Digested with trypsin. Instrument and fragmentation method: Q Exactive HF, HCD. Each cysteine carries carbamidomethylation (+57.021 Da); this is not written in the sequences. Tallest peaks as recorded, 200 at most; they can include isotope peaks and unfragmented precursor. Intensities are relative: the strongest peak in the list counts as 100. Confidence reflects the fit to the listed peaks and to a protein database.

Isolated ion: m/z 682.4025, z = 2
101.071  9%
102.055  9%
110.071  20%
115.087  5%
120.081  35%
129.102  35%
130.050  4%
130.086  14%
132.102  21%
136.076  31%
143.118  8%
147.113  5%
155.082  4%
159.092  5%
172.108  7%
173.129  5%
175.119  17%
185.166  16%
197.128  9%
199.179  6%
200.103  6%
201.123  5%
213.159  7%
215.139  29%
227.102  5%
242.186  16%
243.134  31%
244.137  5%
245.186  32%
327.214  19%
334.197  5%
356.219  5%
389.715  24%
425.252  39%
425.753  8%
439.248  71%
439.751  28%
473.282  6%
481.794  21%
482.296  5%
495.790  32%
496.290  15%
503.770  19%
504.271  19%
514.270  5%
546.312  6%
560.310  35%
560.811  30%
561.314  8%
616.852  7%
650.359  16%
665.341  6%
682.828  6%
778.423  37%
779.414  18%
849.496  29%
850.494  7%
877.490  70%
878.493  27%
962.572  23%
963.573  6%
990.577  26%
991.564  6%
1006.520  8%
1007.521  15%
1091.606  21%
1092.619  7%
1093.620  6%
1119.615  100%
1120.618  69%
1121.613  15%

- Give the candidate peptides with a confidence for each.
  IGRPPEQVLEIL (confidence 99%)

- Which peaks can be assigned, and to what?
  101.071 [Q immonium], 102.055 [E immonium], 132.102 [y1], 143.118 [a2], 185.166 [internal-VL-CO], 213.159 [internal-VL], 215.139 [internal-LE-CO], 227.102 [internal-PE], 243.134 [internal-LE], 244.137 [internal-LE 13C], 245.186 [y2], 327.214 [b3], 356.219 [y3-H2O], 389.715 [b7 2+], 439.248 [b8 2+], 439.751 [b8 2+ 13C], 495.790 [b9 2+], 496.290 [b9 2+ 13C], 560.310 [b10 2+], 560.811 [b10 2+ 13C], 561.314 [b10 2+ 13C2], 616.852 [b11 2+], 650.359 [b6], 778.423 [b7], 849.496 [a8], 850.494 [a8 13C], 877.490 [b8], 878.493 [b8 13C], 962.572 [a9], 963.573 [a9 13C], 990.577 [b9], 1119.615 [b10], 1120.618 [b10 13C], 1121.613 [b10 13C2]

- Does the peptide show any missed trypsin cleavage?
  None were missed.